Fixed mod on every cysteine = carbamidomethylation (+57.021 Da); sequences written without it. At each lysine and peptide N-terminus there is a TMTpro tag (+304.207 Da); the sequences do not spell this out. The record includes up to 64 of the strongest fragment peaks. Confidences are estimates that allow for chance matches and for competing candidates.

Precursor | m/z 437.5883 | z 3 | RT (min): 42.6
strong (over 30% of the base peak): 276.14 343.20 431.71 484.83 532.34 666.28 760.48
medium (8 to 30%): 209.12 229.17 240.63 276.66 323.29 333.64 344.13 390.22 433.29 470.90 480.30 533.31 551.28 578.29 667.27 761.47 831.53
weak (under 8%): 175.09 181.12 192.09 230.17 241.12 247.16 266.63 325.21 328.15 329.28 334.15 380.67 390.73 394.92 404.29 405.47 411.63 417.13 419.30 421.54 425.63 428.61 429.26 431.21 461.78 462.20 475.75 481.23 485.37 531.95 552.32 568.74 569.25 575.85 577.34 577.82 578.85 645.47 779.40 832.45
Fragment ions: 175.09 is y1+ | 343.20 is y3+ | 480.30 is y4+ | 240.63 is y4++ | 551.28 is y5+ | 276.14 is y5++ | 666.28 is y6+ | 333.64 is y6++ | 779.40 is y7+ | 390.22 is y7++ | 433.29 is b1+ | 532.34 is b2+ | 645.47 is b3+ | 323.29 is b3++ | 760.48 is b4+ | 831.53 is b5+ | 484.83 is b6++ | 229.17 is y2-NH3+ | 431.71 is prec-H2O+++ | 481.23 is y4+ isotope | 552.32 is y5+ isotope | 667.27 is y6+ isotope | 761.47 is b4+ isotope | 832.45 is b5+ isotope
Call: QVLDAHPAR (prob. 0.99)
Mass error: +0.3 ppm
Explained intensity: 72%
Bond coverage: 7 of 8
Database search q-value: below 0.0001
Residues the ladder does not order: P7-A8

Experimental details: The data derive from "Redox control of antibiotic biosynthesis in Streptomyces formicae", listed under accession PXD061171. The sample material stems from Streptomyces formicae. Protease used: trypsin. The instrument was Orbitrap Eclipse, and the fragmentation method was CID. Fragment m/z values are accurate only to about 0.5.